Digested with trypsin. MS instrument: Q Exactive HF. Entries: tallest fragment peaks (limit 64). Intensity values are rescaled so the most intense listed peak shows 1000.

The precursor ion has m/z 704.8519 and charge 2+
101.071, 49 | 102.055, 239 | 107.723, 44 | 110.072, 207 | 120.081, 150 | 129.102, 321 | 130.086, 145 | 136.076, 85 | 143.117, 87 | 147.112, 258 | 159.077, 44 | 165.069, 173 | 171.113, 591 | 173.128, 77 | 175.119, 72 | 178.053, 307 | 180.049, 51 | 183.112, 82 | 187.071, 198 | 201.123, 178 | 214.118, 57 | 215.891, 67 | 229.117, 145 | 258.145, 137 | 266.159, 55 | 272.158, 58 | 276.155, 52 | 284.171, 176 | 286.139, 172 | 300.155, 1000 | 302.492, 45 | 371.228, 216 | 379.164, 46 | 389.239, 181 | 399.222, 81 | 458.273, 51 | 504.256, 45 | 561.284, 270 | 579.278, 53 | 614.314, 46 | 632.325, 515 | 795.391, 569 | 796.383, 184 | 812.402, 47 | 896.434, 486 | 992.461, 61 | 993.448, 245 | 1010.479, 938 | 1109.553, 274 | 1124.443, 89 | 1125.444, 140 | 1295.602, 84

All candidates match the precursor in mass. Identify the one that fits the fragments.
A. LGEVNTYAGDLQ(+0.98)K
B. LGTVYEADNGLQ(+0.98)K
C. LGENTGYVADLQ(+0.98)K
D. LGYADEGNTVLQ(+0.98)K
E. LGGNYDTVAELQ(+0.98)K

A.

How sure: 0.99
Interpreted peaks: [(300.155, "b3"), (1010.479, "y9"), (171.113, "b2"), (795.391, "y7"), (632.325, "y6"), (896.434, "y8"), (129.102, "y1-H2O"), (1109.553, "y10"), (561.284, "y5"), (147.112, "y1"), (993.448, "y9-NH3"), (102.055, "imm E"), (371.228, "y3-H2O"), (187.071, "int GE"), (389.239, "y3"), (201.123, "int EV-CO"), (286.139, "int GEV"), (229.117, "int EV"), (130.086, "y1-NH3"), (258.145, "y2-H2O"), (143.117, "a2"), (136.076, "imm Y"), (1295.602, "y12"), (399.222, "b4"), (992.461, "y9-H2O"), (272.158, "a3"), (214.118, "int VN"), (276.155, "y2"), (379.164, "int NTY"), (614.314, "b6"), (159.077, "int GE-CO")]